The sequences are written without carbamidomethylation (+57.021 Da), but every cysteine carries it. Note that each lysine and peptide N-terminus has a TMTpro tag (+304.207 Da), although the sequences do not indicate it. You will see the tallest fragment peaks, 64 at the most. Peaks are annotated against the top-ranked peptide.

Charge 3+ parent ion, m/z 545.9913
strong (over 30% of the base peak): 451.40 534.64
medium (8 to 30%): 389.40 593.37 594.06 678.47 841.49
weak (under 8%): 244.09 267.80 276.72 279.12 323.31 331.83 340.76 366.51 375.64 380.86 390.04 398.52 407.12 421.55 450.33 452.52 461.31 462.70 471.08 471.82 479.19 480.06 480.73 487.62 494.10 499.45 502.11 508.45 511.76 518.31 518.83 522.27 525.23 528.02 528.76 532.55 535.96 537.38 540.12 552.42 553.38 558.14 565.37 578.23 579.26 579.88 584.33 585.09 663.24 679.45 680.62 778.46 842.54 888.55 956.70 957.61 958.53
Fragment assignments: y_1 +K 451.40; y_2 +T 552.42; y_4^2 +DQ 398.52; b_2 +FL 565.37; b_3 +L 678.47; b_4 +Y 841.49; b_5 +D 956.70; y_4-H2O^2 389.40; a_2 537.38; b_3 iso1 679.45; b_4 iso1 842.54; b_5 iso1 957.61
Best hit: FLLYDQTK - very high, 99%
Modified residues: only the fixed ones
Chemical formula: C65[13C]14H124N12[15N]4O20
Mass error: -0.5 ppm
Explained intensity: 28%
Bonds covered: 6 of 7
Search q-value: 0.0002
Source protein: Polymerase delta-interacting protein 2 (Poldip2, Q91VA6)
Protein positions: 200-207
Organism: Mus musculus
Measured neutral mass: 1634.952 Da

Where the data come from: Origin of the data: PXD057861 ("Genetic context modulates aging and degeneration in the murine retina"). The sample was prepared from Mus musculus. Sample conditions: material: retina; mixed conditions: nine mouse strains at 4, 12 and 18 months, both sexes, plus pooled carrier channel. enzyme=trypsin. Instrument: Orbitrap Eclipse; fragmentation: CID. The fragment scans are low resolution (about ±0.5 m/z).